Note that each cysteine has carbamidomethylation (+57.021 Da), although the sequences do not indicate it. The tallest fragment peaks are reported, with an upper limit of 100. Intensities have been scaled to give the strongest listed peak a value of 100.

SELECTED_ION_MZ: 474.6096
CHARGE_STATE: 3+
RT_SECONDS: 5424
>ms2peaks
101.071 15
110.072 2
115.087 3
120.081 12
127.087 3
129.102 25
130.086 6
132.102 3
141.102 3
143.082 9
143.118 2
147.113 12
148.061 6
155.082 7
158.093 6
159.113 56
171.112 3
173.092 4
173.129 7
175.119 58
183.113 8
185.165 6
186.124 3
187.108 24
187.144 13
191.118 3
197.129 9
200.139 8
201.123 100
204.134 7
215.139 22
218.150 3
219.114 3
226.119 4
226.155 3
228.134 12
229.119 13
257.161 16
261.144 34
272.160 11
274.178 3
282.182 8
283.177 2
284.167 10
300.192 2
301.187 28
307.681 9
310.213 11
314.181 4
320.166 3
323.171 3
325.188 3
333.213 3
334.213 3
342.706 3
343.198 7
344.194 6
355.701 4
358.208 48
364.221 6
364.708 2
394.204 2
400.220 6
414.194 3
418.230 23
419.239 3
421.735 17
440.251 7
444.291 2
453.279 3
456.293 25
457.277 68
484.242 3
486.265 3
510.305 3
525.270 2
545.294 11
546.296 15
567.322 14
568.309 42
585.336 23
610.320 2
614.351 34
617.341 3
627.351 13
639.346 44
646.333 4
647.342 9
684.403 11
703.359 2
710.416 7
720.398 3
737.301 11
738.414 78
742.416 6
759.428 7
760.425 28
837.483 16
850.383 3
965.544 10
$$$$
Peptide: KPQVGEVVQVGPGK - 0.99
Mods: none | Elemental formula: C63H108N18O19 | Theoretical neutral mass: 1420.8038 Da | Precursor error: +2.2 ppm | Cleavages seen: 11 of 13 | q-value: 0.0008 | Specificity: one end was not made by the enzyme | Residues the ladder does not order: K1-P2, Q3-V4
Assigned peaks: 101.071 [imm. Q] | 129.102 [y1-H2O] | 130.086 [y1-NH3] | 147.113 [y1] | 186.124 [y2-H2O] | 187.108 [y2-NH3] | 204.134 [y2] | 226.155 [b2] | 283.177 [y3-H2O] | 301.187 [y3] | 325.188 [internal-PQV] | 342.706 [y7(2+)] | 358.208 [y4] | 440.251 [y5-NH3] | 453.279 [b4] | 457.277 [y5] | 510.305 [b5] | 568.309 [y6-NH3] | 585.336 [y6] | 610.320 [internal-PQVGEV] | 639.346 [b6] | 684.403 [y7] | 710.416 [a7] | 720.398 [b7-H2O] | 738.414 [b7] | 837.483 [b8] | 965.544 [b9]

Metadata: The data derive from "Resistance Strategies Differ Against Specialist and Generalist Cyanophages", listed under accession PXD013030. Sample details: organism: Synechococcus; treatment: cyanophage infection. Proteins were cut into peptides with trypsin. Tandem mass spectra were obtained on Q Exactive by means of HCD fragmentation.